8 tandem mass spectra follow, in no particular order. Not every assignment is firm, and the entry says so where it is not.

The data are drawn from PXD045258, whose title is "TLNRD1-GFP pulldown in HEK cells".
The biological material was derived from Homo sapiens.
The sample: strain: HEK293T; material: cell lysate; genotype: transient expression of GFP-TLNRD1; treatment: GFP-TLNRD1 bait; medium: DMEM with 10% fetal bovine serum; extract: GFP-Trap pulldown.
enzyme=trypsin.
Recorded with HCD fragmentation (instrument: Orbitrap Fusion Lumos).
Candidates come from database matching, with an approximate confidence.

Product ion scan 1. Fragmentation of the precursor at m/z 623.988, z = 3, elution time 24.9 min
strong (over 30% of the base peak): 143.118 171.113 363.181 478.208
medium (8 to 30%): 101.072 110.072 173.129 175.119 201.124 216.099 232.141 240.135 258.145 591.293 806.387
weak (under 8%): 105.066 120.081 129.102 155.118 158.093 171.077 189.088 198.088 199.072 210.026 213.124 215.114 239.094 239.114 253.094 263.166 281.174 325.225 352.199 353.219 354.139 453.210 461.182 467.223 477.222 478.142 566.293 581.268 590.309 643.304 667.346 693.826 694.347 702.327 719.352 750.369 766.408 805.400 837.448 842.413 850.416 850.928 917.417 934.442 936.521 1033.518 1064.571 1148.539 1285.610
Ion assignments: 175.119 -> y1+ | 232.141 -> y2+ | 363.181 -> y3+ | 478.208 -> y4+ | 591.293 -> y5+ | 719.352 -> y6+ | 806.387 -> y7+ | 934.442 -> y8+ | 1033.518 -> y9+ | 1148.539 -> y10+ | 643.304 -> y11++ | 693.826 -> y12++ | 750.369 -> y13++ | 171.113 -> b2+ | 258.145 -> b3+ | 837.448 -> b8+ | 936.521 -> b9+ | 1064.571 -> b10+ | 158.093 -> y1-NH3+ | 215.114 -> y2-NH3+ | 461.182 -> y4-NH3+ | 702.327 -> y6-NH3+ | 917.417 -> y8-NH3+ | 240.135 -> b3-H2O+ | 353.219 -> b4-H2O+ | 143.118 -> a2+ | 173.129 -> int(LS-CO) | 198.088 -> int(QS-H2O) | 201.124 -> int(LS) | 216.099 -> int(QS) | 239.114 -> int(TH) | 253.094 -> int(HD) | 352.199 -> int(LTH) | 354.139 -> int(THD) | 453.210 -> int(THDV) | 467.223 -> int(LTHD) | 101.072 -> Imm-Q | 110.072 -> Imm-H
Possible sequences:
1. GLSILTHDVQSQLN(deam)MGR [0.99]

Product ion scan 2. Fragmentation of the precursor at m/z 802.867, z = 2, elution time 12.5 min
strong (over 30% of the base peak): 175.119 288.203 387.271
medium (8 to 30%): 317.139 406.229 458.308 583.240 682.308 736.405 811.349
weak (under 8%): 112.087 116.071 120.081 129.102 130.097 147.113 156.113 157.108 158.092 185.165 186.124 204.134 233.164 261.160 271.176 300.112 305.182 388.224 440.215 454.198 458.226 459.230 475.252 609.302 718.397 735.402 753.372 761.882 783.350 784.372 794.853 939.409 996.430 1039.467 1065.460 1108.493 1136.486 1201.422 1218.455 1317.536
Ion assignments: 175.119 -> y1+ | 288.203 -> y2+ | 387.271 -> y3+ | 458.308 -> y4+ | 609.302 -> y5+ | 317.139 -> b2+ | 454.198 -> b3+ | 583.240 -> b4+ | 682.308 -> b5+ | 811.349 -> b6+ | 939.409 -> b7+ | 996.430 -> b8+ | 1218.455 -> b10+ | 1317.536 -> b11+ | 157.108 -> y1-H2O+ | 158.092 -> y1-NH3+ | 271.176 -> y2-NH3+ | 300.112 -> b2-NH3+ | 112.087 -> Imm-R-NH3
Possible sequences:
1. C(cam)RHEVEQGC(triox)AVLR [0.90]

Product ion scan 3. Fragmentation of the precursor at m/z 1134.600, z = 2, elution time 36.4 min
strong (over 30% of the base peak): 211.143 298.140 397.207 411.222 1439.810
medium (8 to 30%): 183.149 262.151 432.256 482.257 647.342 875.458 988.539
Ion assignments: 262.151 -> y2+ | 432.256 -> y4+ | 647.342 -> y6+ | 875.458 -> y8+ | 988.539 -> y9+ | 1439.810 -> y13+ | 298.140 -> b3+ | 411.222 -> b4+ | 482.257 -> b5+ | 183.149 -> int(PL-CO) | 211.143 -> int(PL) | 397.207 -> int(PLAD)
Possible sequences:
1. (fo)-ATPLADMTPQLLLEVSQGLSR [0.40]

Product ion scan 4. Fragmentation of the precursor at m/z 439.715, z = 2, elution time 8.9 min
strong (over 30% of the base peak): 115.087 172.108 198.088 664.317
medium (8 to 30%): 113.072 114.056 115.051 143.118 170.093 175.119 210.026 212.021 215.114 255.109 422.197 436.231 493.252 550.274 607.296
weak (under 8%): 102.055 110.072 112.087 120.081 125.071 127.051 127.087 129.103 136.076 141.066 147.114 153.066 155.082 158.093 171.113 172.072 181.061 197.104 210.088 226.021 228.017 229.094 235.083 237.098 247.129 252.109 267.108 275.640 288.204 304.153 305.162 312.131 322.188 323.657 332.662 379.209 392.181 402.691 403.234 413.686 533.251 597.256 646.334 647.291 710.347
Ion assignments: 175.119 -> y1+ | 322.188 -> y2+ | 379.209 -> y3+ | 436.231 -> y4+ | 493.252 -> y5+ | 247.129 -> y5++ | 550.274 -> y6+ | 275.640 -> y6++ | 607.296 -> y7+ | 304.153 -> y7++ | 664.317 -> y8+ | 332.662 -> y8++ | 215.114 -> b2+ | 158.093 -> y1-NH3+ | 305.162 -> y2-NH3+ | 533.251 -> y6-NH3+ | 647.291 -> y8-NH3+ | 402.691 -> y9-NH3++ | 197.104 -> b2-H2O+ | 198.088 -> b2-NH3+ | 255.109 -> b3-NH3+ | 312.131 -> b4-NH3+ | 115.051 -> int(GG) | 172.072 -> int(GGG) | 229.094 -> int(GGGG) | 112.087 -> Imm-R-NH3 | 120.081 -> Imm-F
Possible sequences:
1. GR(cit)GGGGGGFR [0.90]

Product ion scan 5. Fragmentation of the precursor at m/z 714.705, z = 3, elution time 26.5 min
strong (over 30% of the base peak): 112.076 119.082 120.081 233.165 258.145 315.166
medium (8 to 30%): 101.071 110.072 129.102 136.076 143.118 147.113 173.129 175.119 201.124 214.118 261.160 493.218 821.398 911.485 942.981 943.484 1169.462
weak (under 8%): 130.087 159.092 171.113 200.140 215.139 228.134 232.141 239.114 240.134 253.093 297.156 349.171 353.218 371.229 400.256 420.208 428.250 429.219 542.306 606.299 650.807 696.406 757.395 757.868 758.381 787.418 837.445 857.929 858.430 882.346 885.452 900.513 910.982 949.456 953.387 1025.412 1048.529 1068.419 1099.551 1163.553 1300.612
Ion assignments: 175.119 -> y1+ | 232.141 -> y2+ | 493.218 -> y4+ | 606.299 -> y5+ | 821.398 -> y7+ | 949.456 -> y8+ | 1048.529 -> y9+ | 1163.553 -> y10+ | 1300.612 -> y11+ | 650.807 -> y11++ | 757.868 -> y13++ | 857.929 -> y15++ | 942.981 -> y17++ | 258.145 -> b2+ | 315.166 -> b3+ | 428.250 -> b4+ | 371.229 -> b7++ | 429.219 -> y4-CH4SO+ | 542.306 -> y5-CH4SO+ | 757.395 -> y7-CH4SO+ | 885.452 -> y8-CH4SO+ | 1099.551 -> y10-CH4SO+ | 910.982 -> y17-CH4SO++ | 240.134 -> b2-H2O+ | 297.156 -> b3-H2O+ | 400.256 -> a4+ | 101.071 -> Imm-Q | 110.072 -> Imm-H | 858.430 -> y15++ iso1 | 911.485 -> y17-CH4SO++ iso1 | 943.484 -> y17++ iso1
Possible sequences:
1. TK(fo)GLSILTHDVQSQLNM(ox)GR [0.60]
2. (fo)-TKGLSILTHDVQSQLNM(ox)GR [0.20]
3. T(fo)KGLSILTHDVQSQLNM(ox)GR [0.10]
These differ only in where the modification sits.

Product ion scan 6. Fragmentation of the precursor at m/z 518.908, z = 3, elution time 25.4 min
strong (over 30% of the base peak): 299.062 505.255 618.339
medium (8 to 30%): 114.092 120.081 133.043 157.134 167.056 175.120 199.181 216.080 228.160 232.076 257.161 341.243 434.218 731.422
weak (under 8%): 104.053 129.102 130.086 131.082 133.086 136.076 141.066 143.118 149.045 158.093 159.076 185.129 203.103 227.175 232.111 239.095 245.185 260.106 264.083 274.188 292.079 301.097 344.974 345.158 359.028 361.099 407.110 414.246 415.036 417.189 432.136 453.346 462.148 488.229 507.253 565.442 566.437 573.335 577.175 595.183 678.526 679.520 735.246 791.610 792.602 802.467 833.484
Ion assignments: 175.120 -> y1+ | 274.188 -> y2+ | 434.218 -> y3+ | 505.255 -> y4+ | 618.339 -> y5+ | 731.422 -> y6+ | 802.467 -> y7+ | 292.079 -> b2+ | 595.183 -> b5+ | 158.093 -> y1-NH3+ | 257.161 -> y2-NH3+ | 417.189 -> y3-NH3+ | 488.229 -> y4-NH3+ | 361.099 -> b3-H2O+ | 462.148 -> b4-H2O+ | 577.175 -> b5-H2O+ | 735.246 -> b7-H2O+ | 133.043 -> a1+ | 264.083 -> a2+ | 131.082 -> int(AS-CO) | 141.066 -> int(AS-H2O) | 157.134 -> int(AL-CO) | 159.076 -> int(AS) | 185.129 -> int(AL) | 199.181 -> int(LL-CO) | 227.175 -> int(LL) | 232.076 -> int(AC(cam)) | 232.111 -> int(C(cam)V-CO) | 260.106 -> int(C(cam)V) | 345.158 -> int(LAC(cam)) | 104.053 -> Imm-M
Possible sequences:
1. C(cam)MSTS(fo)ASALLAC(cam)VR [0.75]
2. C(cam)MST(fo)SASALLAC(cam)VR [0.05]
These differ only in where the modification sits.

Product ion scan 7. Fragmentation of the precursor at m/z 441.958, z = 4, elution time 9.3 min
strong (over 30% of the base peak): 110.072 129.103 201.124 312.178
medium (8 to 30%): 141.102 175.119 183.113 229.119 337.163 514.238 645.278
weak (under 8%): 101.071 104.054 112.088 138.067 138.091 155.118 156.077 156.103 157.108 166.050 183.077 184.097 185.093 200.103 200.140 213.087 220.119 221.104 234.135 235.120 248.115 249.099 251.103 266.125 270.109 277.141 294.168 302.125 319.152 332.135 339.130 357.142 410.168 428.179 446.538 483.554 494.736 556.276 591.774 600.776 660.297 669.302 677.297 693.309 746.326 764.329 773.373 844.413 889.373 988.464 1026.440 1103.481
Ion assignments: 175.119 -> y1+ | 312.178 -> y2+ | 514.238 -> y4+ | 988.464 -> y9+ | 494.736 -> y9++ | 600.776 -> y11++ | 669.302 -> y12++ | 446.538 -> y12+++ | 229.119 -> b2+ | 157.108 -> y1-H2O+ | 294.168 -> y2-H2O+ | 591.774 -> y11-H2O++ | 660.297 -> y12-H2O++ | 201.124 -> a2+ | 185.093 -> int(PD-CO) | 200.103 -> int(AQ) | 213.087 -> int(PD) | 235.120 -> int(HP) | 266.125 -> int(QH) | 270.109 -> int(PDG) | 337.163 -> int(AQH) | 101.071 -> Imm-Q | 104.054 -> Imm-M | 110.072 -> Imm-H | 112.088 -> Imm-R-NH3
Possible sequences:
1. DLAQHPDGGAK(me)M(ox)SDHR [0.80]

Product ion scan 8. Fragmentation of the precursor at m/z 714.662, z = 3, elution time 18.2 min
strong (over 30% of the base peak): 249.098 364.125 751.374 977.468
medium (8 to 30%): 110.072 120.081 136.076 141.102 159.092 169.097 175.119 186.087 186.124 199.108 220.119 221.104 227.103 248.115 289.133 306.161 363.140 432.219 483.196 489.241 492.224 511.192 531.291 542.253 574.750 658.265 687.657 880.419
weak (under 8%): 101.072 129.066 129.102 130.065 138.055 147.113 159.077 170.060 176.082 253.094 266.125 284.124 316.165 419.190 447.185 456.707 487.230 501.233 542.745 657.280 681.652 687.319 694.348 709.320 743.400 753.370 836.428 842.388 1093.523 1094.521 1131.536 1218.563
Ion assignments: 175.119 -> y1+ | 432.219 -> y3+ | 531.291 -> y4+ | 694.348 -> y5+ | 751.374 -> y6+ | 880.419 -> y7+ | 977.468 -> y8+ | 489.241 -> y8++ | 266.125 -> b2+ | 1131.536 -> y10-CH4SO+ | 248.115 -> b2-H2O+ | 249.098 -> b2-NH3+ | 363.140 -> b3-H2O+ | 364.125 -> b3-NH3+ | 511.192 -> b4-NH3+ | 657.280 -> b5-H2O+ | 658.265 -> b5-NH3+ | 842.388 -> b6-H2O+ | 501.233 -> b8-NH3++ | 574.750 -> b9-NH3++ | 101.072 -> a1+ | 159.077 -> int(SA) | 199.108 -> int(PE-CO) | 227.103 -> int(PE) | 253.094 -> int(HD) | 284.124 -> int(PEG) | 447.185 -> int(PEGY) | 110.072 -> Imm-H | 120.081 -> Imm-F | 136.076 -> Imm-Y
Possible sequences:
1. QHDFFK(cam)SAM(ox)PEGYVQER [0.75]